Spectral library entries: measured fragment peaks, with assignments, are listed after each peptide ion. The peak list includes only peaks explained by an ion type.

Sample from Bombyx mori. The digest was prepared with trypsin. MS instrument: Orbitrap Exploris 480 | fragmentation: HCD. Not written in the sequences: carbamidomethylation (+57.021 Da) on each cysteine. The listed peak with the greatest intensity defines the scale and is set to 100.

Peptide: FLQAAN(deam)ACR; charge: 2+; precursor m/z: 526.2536
mz=112.087, y=14, ann=immonium R-NH3
mz=120.081, y=23, ann=immonium F
mz=129.114, y=3, ann=immonium R
mz=133.043, y=16, ann=immonium C(cam)
mz=157.109, y=2, ann=y(1)-H2O
mz=158.093, y=14, ann=y(1)-NH3
mz=172.108, y=2, ann=int. QA-CO
mz=175.119, y=35, ann=y(1)
mz=200.104, y=1, ann=int. QA
mz=233.165, y=16, ann=a(2)
mz=242.150, y=2, ann=int. LQ
mz=261.160, y=3, ann=b(2)
mz=318.123, y=100, ann=y(2)-NH3
mz=335.150, y=12, ann=y(2)
mz=389.219, y=2, ann=b(3)
mz=406.187, y=15, ann=y(3)
mz=504.193, y=2, ann=y(4)-NH3
mz=521.214, y=11, ann=y(4)
mz=592.252, y=9, ann=y(5)
mz=663.290, y=13, ann=y(6)
mz=774.322, y=6, ann=y(7)-NH3
mz=791.347, y=10, ann=y(7)
Assignment confidence: 99%